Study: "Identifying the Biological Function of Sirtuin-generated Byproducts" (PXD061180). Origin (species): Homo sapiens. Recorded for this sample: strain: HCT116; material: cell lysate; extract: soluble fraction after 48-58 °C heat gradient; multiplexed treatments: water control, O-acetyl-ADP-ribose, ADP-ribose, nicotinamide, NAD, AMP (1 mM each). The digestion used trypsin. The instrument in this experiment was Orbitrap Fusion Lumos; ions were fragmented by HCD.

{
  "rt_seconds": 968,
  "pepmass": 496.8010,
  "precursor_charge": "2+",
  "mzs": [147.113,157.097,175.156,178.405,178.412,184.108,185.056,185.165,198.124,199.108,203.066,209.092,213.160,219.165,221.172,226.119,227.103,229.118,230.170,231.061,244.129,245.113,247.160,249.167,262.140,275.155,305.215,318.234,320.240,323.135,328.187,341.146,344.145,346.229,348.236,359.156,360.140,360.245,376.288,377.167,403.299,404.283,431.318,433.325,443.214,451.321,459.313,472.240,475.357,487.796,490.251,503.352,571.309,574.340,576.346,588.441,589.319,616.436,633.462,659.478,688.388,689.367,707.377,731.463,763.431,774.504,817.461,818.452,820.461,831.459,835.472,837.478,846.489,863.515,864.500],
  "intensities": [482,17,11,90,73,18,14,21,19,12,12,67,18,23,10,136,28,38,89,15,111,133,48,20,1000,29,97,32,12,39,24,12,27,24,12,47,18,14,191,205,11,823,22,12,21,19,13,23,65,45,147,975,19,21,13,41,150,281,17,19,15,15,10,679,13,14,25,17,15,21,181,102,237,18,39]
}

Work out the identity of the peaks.
ion	m/z
y3 +VGS	262.140
y4 +D	377.167
y5 +L	490.251
y6 +V	589.319
b1 +[TMTpro]-V	404.283
b2 +V	503.352
b3 +L	616.436
b4 +D	731.463
y3-H2O	244.129
y4-H2O	359.156
y5-H2O	472.240
y6-H2O	571.309
a1	376.288
a2	475.357
a3	588.441
prec-H2O^2	487.796
internal-VG	157.097
internal-VL-CO	185.165
internal-VL	213.160
internal-LD	229.118
internal-VLD	328.187
intact tag	305.215

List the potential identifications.
[TMTpro]-VVLDVGS [fairly high]

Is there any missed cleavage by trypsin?
No missed cleavages.

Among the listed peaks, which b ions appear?
b1, b2, b3 and b4.